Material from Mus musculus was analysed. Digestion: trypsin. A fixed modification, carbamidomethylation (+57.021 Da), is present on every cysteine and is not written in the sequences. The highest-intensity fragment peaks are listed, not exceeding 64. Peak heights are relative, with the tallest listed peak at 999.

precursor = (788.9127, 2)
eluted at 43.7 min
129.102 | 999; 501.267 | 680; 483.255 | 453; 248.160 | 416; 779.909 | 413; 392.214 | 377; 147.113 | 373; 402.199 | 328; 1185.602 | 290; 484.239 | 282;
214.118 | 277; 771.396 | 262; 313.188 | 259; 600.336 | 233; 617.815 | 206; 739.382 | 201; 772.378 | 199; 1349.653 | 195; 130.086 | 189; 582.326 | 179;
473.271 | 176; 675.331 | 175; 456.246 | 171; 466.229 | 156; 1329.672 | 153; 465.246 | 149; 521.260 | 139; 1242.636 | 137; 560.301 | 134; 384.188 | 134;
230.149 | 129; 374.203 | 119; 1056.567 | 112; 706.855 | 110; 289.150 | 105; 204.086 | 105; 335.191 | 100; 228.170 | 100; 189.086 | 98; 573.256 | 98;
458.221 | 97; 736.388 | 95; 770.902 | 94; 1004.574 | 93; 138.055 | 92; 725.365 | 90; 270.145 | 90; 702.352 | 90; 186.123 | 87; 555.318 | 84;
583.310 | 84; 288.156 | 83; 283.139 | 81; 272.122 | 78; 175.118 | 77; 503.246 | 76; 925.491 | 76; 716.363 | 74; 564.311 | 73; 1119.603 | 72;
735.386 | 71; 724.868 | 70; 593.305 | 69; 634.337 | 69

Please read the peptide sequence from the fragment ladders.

The precursor is at m/z 788.9127, its charge is 2+, and its neutral mass is 1575.811 Da.

From the C-terminus, the y series, with water plus one proton (19.018) as its origin:
y1 147.113: +128.095 = K
y2 248.160: +101.047 = T
y3 335.191: +87.031 = S
y4 392.214: +57.023 = G
y5 521.260: +129.046 = E
y6 634.337: +113.077 = L/I
y7 735.386: +101.049 = T
y9 1004.574: +269.188 = possibly L/I + R (order not shown)
y10 1119.603: +115.029 = D
y12 1349.653: +230.050 = perhaps D + D
Taking the last y ion from MH+ leaves 227.17 = possibly K + V (order not shown)

b series, N-terminal residue first, counted from a proton (1.007):
b2 228.170: +227.163 = possibly K + V (order not shown)
b4 458.221: +230.051 = perhaps D + D
b5 573.256: +115.035 = D
b? 1056.567: +483.311 = a gap (residues unknown)
b? 1185.602: +129.035 = E
b? 1242.636: +57.034 = G
b? 1329.672: +87.036 = S
Interval from the last b ion to the full peptide (MH+ less H2O): 229.14 = possibly K + T (order not shown)

Partial sequence: (227.163 Da)(230.051 Da)D(269.188 Da)TLEGSTK. L is written for L/I.

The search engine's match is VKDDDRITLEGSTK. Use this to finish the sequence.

VK accounts for the 227.163 gap (calc. 227.163).
DD accounts for the 230.051 gap (calc. 230.054).
RI accounts for the 269.188 gap (calc. 269.185).
Peptide mass: 1575.810 Da (calculated).

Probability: 0.99
Explained peaks:
  129.102 y1-H2O
  248.160 y2
  779.909 precursor-H2O^2
  392.214 y4
  147.113 y1
  1185.602 b10
  617.815 y11^2
  739.382 y13^2
  1349.653 y12
  130.086 y1-NH3
  675.331 y12^2
  1329.672 b12
  521.260 y5
  1242.636 b11
  560.301 y10^2
  230.149 y2-H2O
  374.203 y4-H2O
  1056.567 b9
  706.855 b13-H2O^2
  335.191 y3
  228.170 b2
  189.086 internal ST
  573.256 b5
  458.221 b4
  1004.574 y9
  503.246 y5-H2O
  925.491 b8-H2O
  1119.603 y10
  735.386 y7
  593.305 b10^2
  634.337 y6